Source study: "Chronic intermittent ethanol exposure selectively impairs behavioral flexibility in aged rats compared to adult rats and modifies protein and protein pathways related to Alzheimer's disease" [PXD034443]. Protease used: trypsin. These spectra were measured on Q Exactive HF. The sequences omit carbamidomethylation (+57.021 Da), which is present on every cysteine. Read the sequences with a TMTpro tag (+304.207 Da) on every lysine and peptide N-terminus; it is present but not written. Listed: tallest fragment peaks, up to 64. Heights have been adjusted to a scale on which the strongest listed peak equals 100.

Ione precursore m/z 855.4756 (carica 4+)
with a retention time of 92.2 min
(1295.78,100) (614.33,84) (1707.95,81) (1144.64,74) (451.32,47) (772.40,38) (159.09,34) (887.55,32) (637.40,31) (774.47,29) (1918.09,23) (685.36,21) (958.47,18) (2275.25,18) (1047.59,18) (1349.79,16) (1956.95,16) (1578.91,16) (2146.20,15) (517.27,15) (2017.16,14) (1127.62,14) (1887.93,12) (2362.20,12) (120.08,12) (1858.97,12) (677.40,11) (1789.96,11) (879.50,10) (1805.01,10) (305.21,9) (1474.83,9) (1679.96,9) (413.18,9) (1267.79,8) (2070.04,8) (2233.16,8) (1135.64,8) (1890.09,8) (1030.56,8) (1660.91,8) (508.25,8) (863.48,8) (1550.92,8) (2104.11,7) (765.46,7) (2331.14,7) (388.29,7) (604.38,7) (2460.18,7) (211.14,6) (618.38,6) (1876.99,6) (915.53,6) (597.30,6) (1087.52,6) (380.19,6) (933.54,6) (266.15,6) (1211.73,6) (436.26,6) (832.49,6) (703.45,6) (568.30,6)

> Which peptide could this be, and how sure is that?
MLQWKPWEPLVEEPPANQWK
Confidence in the match: 99%

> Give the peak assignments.
451.32 y1 +K, 637.40 y2 +W, 765.46 y3 +Q, 879.50 y4 +N, 1047.59 y6 +PA, 1144.64 y7 +P, 436.26 b1 +M, 677.40 b3 +LQ, 863.48 b4 +W, 1295.78 b5 +K, 1578.91 b7 +PW, 1707.95 b8 +E, 1805.01 b9 +P, 1918.09 b10 +L, 2017.16 b11 +V, 2146.20 b12 +E, 2275.25 b13 +E, 1030.56 y6-NH3, 1127.62 y7-NH3, 1267.79 a5, 1550.92 a7, 1679.96 a8, 1890.09 a10, 211.14 int PL, 266.15 int PPA, 380.19 int PPAN, 413.18 int PWE, 508.25 int PPANQ, 568.30 int PLVEE, 159.09 immonium W, 305.21 tag ion